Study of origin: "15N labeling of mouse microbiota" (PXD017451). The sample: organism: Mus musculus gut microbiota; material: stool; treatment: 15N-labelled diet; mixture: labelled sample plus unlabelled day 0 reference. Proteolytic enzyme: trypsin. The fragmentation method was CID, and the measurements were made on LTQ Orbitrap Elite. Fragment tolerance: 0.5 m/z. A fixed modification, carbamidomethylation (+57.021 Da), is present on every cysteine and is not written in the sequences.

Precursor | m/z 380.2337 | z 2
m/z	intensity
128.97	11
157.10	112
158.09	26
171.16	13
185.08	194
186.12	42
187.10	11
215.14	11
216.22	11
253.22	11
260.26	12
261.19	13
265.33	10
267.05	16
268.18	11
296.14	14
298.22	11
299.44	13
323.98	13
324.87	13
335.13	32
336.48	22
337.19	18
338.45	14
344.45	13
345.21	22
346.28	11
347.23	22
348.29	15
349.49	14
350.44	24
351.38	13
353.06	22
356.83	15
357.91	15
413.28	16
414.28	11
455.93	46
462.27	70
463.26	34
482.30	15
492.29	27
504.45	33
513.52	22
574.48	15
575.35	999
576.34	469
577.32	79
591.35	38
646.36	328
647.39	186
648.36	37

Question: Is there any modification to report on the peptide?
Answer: No, none.

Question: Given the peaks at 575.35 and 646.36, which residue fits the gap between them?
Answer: Here the gap is 71.01, a match for alanine (A) with its residue mass of 71.04.

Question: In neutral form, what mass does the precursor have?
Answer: 758.453 Da; that is (m/z − 1.00728) times 2.

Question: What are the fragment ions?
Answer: 347.23 [y(3) +LSK]; 462.27 [y(4) +D]; 575.35 [y(5) +L]; 646.36 [y(6) +A]; 185.08 [b(2) +IA]; 157.10 [a(2)]; 576.34 [y(5) iso1]

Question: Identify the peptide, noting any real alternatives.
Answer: IALDLSK
Confidence: 95%